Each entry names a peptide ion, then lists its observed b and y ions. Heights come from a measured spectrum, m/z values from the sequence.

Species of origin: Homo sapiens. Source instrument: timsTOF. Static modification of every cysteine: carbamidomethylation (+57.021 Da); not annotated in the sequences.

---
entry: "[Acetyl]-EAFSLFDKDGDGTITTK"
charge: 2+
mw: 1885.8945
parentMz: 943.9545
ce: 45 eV
peak_mz: [349.208, 462.292, 477.198, 563.340, 620.361, 735.388, 792.410, 907.437, 1035.532, 1150.559, 1297.627]
relInt: [557, 344, 467, 410, 999, 557, 590, 385, 679, 500, 328]
assignment: ["y3", "y4", "b4", "y5", "y6", "y7", "y8", "y9", "y10", "y11", "y12"]

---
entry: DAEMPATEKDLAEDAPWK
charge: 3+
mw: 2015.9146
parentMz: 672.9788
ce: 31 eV
peak_mz: [316.114, 430.245, 447.154, 501.282, 616.309, 651.322, 737.365, 745.352, 785.891, 816.389, 851.411, 929.473, 1044.500, 1088.456, 1172.595]
relInt: [130, 479, 333, 260, 234, 302, 333, 312, 791, 583, 999, 224, 140, 120, 52]
assignment: ["b3", "y3", "b4", "y4", "y5", "y11²⁺", "y13²⁺", "y6", "y14²⁺", "y7", "y15²⁺", "y8", "y9", "b10", "y10"]

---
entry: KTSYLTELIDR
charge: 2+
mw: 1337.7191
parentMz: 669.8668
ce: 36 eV
peak_mz: [290.146, 317.182, 403.230, 480.245, 516.314, 593.329, 645.357, 694.377, 746.404, 823.420, 859.488, 936.504, 1022.552, 1109.584, 1164.615, 1210.631]
relInt: [189, 332, 293, 175, 963, 342, 275, 275, 999, 75, 710, 200, 143, 639, 132, 335]
assignment: ["y2", "b3", "y3", "b4", "y4", "b5", "y5", "b6", "y6", "b7", "y7", "b8", "y8", "y9", "b10", "y10"]

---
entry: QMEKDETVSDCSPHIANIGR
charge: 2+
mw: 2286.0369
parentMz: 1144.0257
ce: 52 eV
peak_mz: [232.140, 345.224, 459.267, 530.305, 643.389, 761.313, 862.361, 877.500, 961.430, 964.532, 1124.563, 1326.622, 1526.738]
relInt: [999, 788, 255, 866, 211, 943, 633, 433, 755, 666, 699, 833, 688]
assignment: ["y2", "y3", "y4", "y5", "y6", "b6", "b7", "y8", "b8", "y9", "y10", "y12", "y14"]

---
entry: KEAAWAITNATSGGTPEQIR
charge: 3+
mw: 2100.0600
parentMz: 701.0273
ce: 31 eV
peak_mz: [400.219, 436.237, 493.259, 523.267, 528.777, 545.304, 579.301, 586.298, 622.817, 642.357, 657.336, 666.331, 730.362, 743.405, 758.392, 770.420, 778.889, 800.426, 843.410, 857.448, 871.467, 944.480, 985.510, 1045.527, 1056.547, 1116.564, 1157.595]
relInt: [272, 331, 451, 267, 331, 373, 465, 341, 267, 534, 267, 999, 249, 226, 281, 207, 359, 368, 249, 382, 249, 493, 299, 309, 115, 267, 249]
assignment: ["b4", "b8²⁺", "b9²⁺", "y10²⁺", "b10²⁺", "y4", "b11²⁺", "b5", "b12²⁺", "y5", "b6", "y13²⁺", "b15²⁺", "y6", "y15²⁺", "b7", "b16²⁺", "y7", "b17²⁺", "y8", "b8", "y9", "b9", "y10", "b10", "y11", "b11"]

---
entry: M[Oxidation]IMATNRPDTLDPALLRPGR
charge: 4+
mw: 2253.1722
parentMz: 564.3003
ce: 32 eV
peak_mz: [329.193, 392.167, 440.280, 485.294, 497.793, 598.378, 604.859, 710.899, 782.500, 879.552, 896.495]
relInt: [727, 602, 999, 668, 962, 147, 448, 558, 543, 514, 448]
assignment: ["y3", "b3", "y8²⁺", "y4", "y9²⁺", "y5", "y11²⁺", "y13²⁺", "y7", "y8", "y16²⁺"]

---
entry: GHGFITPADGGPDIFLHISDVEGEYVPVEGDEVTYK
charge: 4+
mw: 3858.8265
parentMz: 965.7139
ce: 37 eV
peak_mz: [510.292, 512.262, 568.777, 611.778, 668.320, 699.843, 811.383, 940.426, 1074.031, 1136.547, 1138.553, 1231.585, 1313.116]
relInt: [268, 442, 999, 952, 409, 557, 154, 375, 577, 396, 449, 194, 235]
assignment: ["y4", "b5", "y10²⁺", "b13²⁺", "b14²⁺", "y12²⁺", "y7", "y8", "b21²⁺", "y10", "b22²⁺", "b24²⁺", "b25²⁺"]

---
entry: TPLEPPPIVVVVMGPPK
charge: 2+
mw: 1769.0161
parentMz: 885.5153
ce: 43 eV
peak_mz: [312.192, 341.218, 441.234, 529.280, 538.287, 826.486, 845.477, 944.545, 1135.691, 1142.682, 1232.744, 1329.796]
relInt: [711, 435, 999, 288, 410, 429, 147, 307, 442, 64, 275, 237]
assignment: ["b3", "y3", "b4", "y5", "b5", "y8", "b8", "b9", "y11", "b11", "y12", "y13"]

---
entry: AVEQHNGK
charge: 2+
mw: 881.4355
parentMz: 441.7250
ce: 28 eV
peak_mz: [300.155, 318.177, 565.273, 679.316, 712.337, 736.337, 811.406]
relInt: [217, 676, 398, 177, 999, 208, 159]
assignment: ["b3", "y3", "b5", "b6", "y6", "b7", "y7"]

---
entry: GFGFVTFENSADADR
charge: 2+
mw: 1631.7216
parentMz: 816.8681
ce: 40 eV
peak_mz: [205.097, 262.119, 290.146, 361.183, 409.187, 476.210, 508.255, 547.247, 609.303, 634.279, 748.322, 756.372, 877.365, 885.414, 1024.433, 1125.481, 1157.526, 1224.549, 1272.553, 1371.618, 1428.639]
relInt: [211, 173, 353, 306, 285, 180, 194, 194, 204, 472, 778, 177, 415, 187, 527, 999, 187, 194, 170, 48, 122]
assignment: ["b2", "b3", "y2", "y3", "b4", "y4", "b5", "y5", "b6", "y6", "y7", "b7", "y8", "b8", "y9", "y10", "b11", "y11", "b12", "y12", "y13"]

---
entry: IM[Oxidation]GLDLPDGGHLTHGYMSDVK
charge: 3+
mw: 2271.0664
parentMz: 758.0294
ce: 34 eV
peak_mz: [261.127, 318.148, 361.208, 431.232, 546.259, 659.343, 737.361, 742.344, 799.365, 807.372, 863.914, 871.423, 936.424, 977.970, 1006.481, 1013.953, 1079.998, 1150.556]
relInt: [436, 400, 990, 581, 173, 708, 718, 763, 336, 781, 818, 336, 799, 999, 763, 772, 363, 563]
assignment: ["b2", "b3", "y3", "b4", "b5", "b6", "b14²⁺", "y6", "y7", "y15²⁺", "y16²⁺", "b8", "y8", "y18²⁺", "y19²⁺", "b19²⁺", "y20²⁺", "y10"]

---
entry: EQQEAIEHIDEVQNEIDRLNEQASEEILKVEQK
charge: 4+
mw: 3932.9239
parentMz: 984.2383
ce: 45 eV
peak_mz: [275.171, 503.282, 515.210, 631.377, 699.331, 744.461, 828.373, 857.545, 965.432, 1428.715]
relInt: [974, 999, 898, 278, 632, 986, 784, 898, 619, 240]
assignment: ["y2", "y4", "b4", "y5", "b6", "y6", "b7", "y7", "b8", "y24²⁺"]

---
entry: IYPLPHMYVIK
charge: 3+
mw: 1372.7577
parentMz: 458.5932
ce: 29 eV
peak_mz: [260.197, 374.207, 444.244, 522.329, 653.369, 790.428, 887.481, 1000.565]
relInt: [639, 534, 883, 895, 999, 593, 256, 105]
assignment: ["y2", "b3", "y7²⁺", "y4", "y5", "y6", "y7", "y8"]

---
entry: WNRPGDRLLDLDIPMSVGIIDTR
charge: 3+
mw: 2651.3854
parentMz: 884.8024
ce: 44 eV
peak_mz: [229.119, 276.167, 391.194, 457.231, 674.383, 773.452, 831.442, 860.484, 885.987, 940.478, 991.524, 1088.577, 1201.661, 1239.644, 1316.688]
relInt: [999, 604, 413, 317, 54, 203, 353, 197, 126, 150, 670, 311, 126, 215, 120]
assignment: ["b3²⁺", "y2", "y3", "b3", "y6", "y7", "b14²⁺", "y8", "y16²⁺", "b16²⁺", "y9", "y10", "y11", "b22²⁺", "y12"]